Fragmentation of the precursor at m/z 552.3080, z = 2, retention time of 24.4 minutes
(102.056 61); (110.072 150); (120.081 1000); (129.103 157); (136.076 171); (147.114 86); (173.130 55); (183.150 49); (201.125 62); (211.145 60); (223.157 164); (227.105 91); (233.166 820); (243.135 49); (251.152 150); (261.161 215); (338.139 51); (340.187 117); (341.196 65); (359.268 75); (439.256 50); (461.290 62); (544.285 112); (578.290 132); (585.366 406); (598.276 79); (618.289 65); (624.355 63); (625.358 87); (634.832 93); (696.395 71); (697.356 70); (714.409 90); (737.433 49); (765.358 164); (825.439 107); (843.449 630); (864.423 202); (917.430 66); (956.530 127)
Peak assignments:
147.114: y1
359.268: y3
585.366: y5
714.409: y6
843.449: y7
956.530: y8
261.161: b2
129.103: y1-H2O
696.395: y6-H2O
825.439: y7-H2O
233.166: a2
227.105: int EP
243.135: int LE
340.187: int PEL
439.256: int PELV
102.056: E immonium
120.081: F immonium
Call: FLEEPELVK
ID confidence: very strong
Modifications: none; Molecular formula: C52H82N10O16; Calculated mass: 1102.5910 Da; Precursor mass error: +9.4 ppm; Bond coverage: 6 of 8; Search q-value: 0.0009; Protein match: Stage IV sporulation protein A (DEACI_2607, A0A8S0Y3G1); Residues: 378-386; Neutral mass: 1102.601 Da; Specificity: one end was not made by the enzyme; Stretches of unproven order: P5-E6, L7-V8

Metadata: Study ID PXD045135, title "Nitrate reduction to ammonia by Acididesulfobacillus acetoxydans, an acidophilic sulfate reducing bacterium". The sample under study is from Acididesulfobacillus acetoxydans. Sample details: strain: DSM 29876; material: cells; medium: anoxic basal medium with glycerol and yeast extract; time: mid-exponential phase; treatment: sulfate as electron acceptor (20 mM sulfate). Digested with trypsin. Fragmentation by HCD; spectra measured on Orbitrap Exploris 480.